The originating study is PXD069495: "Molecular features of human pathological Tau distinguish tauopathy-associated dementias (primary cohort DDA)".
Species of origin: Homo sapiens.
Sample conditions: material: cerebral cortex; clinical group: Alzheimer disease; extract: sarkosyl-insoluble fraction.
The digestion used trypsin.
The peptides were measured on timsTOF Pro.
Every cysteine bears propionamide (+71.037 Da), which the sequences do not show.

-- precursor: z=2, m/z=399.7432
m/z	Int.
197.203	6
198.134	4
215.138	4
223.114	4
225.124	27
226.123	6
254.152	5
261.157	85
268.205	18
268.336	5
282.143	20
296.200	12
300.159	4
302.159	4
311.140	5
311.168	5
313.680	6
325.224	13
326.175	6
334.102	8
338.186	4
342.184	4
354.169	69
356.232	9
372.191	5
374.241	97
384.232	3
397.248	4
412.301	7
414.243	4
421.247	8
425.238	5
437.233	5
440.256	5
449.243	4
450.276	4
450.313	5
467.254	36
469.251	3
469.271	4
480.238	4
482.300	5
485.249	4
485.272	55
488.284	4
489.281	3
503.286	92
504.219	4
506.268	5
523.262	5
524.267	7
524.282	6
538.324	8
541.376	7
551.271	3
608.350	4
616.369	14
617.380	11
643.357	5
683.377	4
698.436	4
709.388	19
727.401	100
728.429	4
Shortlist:
1. VT[Dehydrated]LELGGK	0.90
Formula: C36H63N9O11 | Precursor mass error: +8.9 ppm | Matched intensity: 44% | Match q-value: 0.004 | Measured neutral mass: 797.472 Da
Fragment matches:
- 374.24: y4
- 503.29: y5
- 261.16: y3
- 485.27: y5-18
- 268.21: a3
- 616.37: y6
- 296.20: b3
- 356.23: y4-18
- 538.32: b5
- 326.18: T[Dehydrated]LE internal
- 425.24: b4
- 397.25: a4